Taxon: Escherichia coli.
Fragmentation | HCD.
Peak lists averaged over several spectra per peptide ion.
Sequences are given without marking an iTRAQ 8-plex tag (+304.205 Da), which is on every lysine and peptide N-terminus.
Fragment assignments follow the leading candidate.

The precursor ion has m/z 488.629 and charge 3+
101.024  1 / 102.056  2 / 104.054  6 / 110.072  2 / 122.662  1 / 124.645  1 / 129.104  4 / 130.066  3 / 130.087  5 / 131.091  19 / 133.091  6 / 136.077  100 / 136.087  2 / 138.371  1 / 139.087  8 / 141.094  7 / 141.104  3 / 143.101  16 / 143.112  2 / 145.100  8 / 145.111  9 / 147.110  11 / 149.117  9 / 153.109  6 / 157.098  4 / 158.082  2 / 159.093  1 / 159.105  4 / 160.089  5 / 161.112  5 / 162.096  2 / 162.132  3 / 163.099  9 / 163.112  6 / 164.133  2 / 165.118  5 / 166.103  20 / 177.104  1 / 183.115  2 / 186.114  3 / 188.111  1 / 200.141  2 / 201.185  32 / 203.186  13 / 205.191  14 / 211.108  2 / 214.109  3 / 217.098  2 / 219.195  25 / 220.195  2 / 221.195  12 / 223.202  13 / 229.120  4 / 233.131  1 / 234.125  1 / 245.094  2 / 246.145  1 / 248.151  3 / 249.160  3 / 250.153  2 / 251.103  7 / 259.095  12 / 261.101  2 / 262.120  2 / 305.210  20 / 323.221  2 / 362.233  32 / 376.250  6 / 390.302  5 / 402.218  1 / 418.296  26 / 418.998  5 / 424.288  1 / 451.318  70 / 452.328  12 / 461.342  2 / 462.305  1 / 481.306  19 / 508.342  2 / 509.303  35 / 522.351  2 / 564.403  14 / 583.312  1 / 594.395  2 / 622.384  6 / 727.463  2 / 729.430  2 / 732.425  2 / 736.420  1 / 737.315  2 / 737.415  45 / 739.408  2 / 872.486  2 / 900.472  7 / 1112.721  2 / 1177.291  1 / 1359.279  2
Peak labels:
Imm-Y	136.077
ID internal	229.120
cleaved tag	305.210
b1	362.233
y1	451.318
y1 isotope	452.328
a2	481.306
b2	509.303
y2	564.403
a3	594.395
b3	622.384
y3	727.463
b4	737.415
a5	872.486
b5	900.472
Peptide: GFIDYIK (99%)
Modified residues: only the fixed ones
Formula: C56[13C]14H110N14[15N]2O17
Calculated monoisotopic mass: 1462.8645 Da
Protein: Signal transduction histidine-protein kinase BaeS (baeS, P30847)
Residues: 38-44
Organism: Escherichia coli
Residues the ladder does not order: none